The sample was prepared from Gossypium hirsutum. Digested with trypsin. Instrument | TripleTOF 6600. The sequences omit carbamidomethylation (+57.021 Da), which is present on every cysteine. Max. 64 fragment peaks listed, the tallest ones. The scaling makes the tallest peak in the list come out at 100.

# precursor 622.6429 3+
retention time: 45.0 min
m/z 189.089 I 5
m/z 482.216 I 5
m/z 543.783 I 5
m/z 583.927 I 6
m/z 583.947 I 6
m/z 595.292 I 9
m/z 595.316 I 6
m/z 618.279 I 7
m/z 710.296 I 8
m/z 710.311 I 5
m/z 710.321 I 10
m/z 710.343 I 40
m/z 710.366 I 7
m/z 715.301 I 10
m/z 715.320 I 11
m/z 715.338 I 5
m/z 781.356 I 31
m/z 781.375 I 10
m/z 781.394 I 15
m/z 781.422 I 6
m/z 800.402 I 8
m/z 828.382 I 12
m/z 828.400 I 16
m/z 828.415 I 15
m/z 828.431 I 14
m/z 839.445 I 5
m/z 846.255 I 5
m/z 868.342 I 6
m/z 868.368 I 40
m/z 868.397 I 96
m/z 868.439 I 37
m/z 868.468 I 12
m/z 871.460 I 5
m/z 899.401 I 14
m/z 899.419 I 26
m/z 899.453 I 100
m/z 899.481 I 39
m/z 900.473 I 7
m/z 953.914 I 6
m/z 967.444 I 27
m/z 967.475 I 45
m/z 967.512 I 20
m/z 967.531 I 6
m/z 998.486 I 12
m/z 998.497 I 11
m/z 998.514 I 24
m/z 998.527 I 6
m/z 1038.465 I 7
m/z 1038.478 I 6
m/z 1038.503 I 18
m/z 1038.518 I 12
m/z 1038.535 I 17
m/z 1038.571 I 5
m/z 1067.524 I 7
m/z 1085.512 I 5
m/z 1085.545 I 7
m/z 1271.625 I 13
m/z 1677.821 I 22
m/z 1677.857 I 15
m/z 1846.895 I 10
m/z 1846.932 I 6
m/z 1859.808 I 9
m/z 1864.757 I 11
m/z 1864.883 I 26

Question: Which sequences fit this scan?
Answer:
- TSDAKDPLAVSADLGYDK (firm)

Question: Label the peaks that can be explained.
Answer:
ion	m/z
b2	189.089
y4	482.216
y5	595.316
b6	618.279
y6	710.343
b7	715.320
y7	781.375
b8	828.415
y8	868.397
a9	871.460
b9	899.453
y9	967.475
b10	998.514
y10	1038.503
b11-H2O	1067.524
b11	1085.545
b13	1271.625
y16	1677.821

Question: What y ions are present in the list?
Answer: y4, y5, y6, y7, y8, y9, y10 and y16.

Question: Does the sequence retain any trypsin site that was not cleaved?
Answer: 1 (after K5).

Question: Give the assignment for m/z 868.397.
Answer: The ion y8 gives the peak at m/z 868.397; it corresponds to the last 8 residues (SADLGYDK), charge 1+.

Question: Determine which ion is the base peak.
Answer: The ion b9 gives the peak at m/z 899.453; it corresponds to the first 9 residues (TSDAKDPLA), charge 1+.